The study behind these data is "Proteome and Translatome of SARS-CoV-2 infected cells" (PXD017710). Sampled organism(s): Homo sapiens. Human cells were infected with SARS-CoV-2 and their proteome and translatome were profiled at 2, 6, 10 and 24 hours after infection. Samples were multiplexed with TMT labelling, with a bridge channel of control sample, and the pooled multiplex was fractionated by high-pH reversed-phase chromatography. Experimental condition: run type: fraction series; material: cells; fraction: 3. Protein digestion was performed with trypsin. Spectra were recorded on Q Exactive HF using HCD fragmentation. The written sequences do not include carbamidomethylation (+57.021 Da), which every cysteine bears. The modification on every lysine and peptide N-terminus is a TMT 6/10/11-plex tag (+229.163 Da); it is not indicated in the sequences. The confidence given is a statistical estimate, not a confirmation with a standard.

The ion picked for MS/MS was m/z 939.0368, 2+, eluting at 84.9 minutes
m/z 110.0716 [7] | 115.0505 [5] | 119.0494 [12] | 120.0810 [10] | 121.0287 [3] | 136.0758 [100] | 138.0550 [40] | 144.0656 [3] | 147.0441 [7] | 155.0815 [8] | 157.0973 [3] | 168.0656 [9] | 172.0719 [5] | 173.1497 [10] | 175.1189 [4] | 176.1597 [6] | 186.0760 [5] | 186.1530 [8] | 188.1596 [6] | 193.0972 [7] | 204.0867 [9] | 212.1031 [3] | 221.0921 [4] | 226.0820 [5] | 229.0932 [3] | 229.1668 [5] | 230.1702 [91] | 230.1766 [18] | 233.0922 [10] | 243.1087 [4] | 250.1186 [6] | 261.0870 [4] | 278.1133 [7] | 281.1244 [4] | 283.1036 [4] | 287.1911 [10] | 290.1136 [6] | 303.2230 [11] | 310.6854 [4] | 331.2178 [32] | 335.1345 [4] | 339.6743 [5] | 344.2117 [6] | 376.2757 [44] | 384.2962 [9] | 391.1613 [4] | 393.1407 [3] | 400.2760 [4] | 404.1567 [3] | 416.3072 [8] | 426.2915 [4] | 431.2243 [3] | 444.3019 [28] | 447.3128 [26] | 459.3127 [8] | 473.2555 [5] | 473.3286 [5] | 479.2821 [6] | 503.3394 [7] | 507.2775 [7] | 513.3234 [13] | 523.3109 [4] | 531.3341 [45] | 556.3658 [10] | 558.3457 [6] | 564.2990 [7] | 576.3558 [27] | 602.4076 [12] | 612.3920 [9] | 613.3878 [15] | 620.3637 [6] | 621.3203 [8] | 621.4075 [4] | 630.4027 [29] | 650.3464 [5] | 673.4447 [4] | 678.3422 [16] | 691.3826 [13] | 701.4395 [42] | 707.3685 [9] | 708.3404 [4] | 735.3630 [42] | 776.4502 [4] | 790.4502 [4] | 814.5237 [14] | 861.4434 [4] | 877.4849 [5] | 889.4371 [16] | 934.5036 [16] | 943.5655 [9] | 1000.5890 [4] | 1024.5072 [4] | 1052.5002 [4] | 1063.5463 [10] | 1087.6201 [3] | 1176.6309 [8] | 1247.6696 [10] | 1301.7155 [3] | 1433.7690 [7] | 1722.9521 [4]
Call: TLSVAIEGSVDEAK [99%]
Modifications: only the fixed ones
Elemental formula: C76[13C]8H143N17[15N]2O28
Theoretical neutral mass: 1876.0559 Da
Mass error: +1.7 ppm
Precursor neutral mass: 1876.059 Da
Peak labels: y1 (376.28), y2 (447.31), y3 (576.36), y4 (691.38), y5 (790.45), y6 (877.48), y7 (934.50), y8 (1063.55), y9 (1176.63), y10 (1247.67), y12 (1433.77), b1 (331.22), b2 (444.30), b3 (531.33), b4 (630.40), b5 (701.44), b6 (814.52), b7 (943.57), b8 (1000.59), b9 (1087.62), b11 (1301.72), y3-18 (558.35), b2-18 (426.29), b3-18 (513.32), b4-18 (612.39), a1 (303.22), a2 (416.31), a3 (503.34), a4 (602.41), a5 (673.44), intact tag (230.17)